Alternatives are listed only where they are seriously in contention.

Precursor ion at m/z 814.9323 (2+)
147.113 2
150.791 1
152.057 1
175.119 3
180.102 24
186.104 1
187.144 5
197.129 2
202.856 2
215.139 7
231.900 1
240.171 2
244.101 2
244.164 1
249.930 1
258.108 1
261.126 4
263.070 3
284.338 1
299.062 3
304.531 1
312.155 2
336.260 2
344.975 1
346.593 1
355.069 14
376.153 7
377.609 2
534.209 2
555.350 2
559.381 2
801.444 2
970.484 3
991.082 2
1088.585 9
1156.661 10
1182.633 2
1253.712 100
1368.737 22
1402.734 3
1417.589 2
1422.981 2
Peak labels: 1253.71 is y12+, 1368.74 is y13+, 1156.66 is y11+, 376.15 is b3+, 261.13 is b2+, 263.07 is internal-M(+15.99)D, 197.13 is b2-CH4SO+, 147.11 is y1+, 559.38 is y5+, 312.16 is b3-CH4SO+
Candidate: LM(+15.99)DPPSNEAVVLSIK (90%)
PTMs: oxidation on M2; Molecular formula: C71H121N17O24S; Calculated monoisotopic mass: 1627.8491 Da; Intensity explained: 59%; Backbone bonds with an ion: 5 of 14; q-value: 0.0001; Protein's organism: Mus musculus; Precursor neutral mass: 1627.850 Da; Stretches of unproven order: L1-M2, P5-V10, V11-I14

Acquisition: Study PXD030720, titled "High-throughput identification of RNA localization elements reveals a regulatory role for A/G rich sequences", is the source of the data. Species: Mus musculus. Experimental condition: material: RNA pull-down eluate from differentiated neuronal cell lysate; extract: desthiobiotinylated RNA affinity purification. Proteolysis was carried out with trypsin. Which instrument? Q Exactive HF. Multiply charged fragments may be listed at their singly charged m/z, since the data were charge-deconvoluted.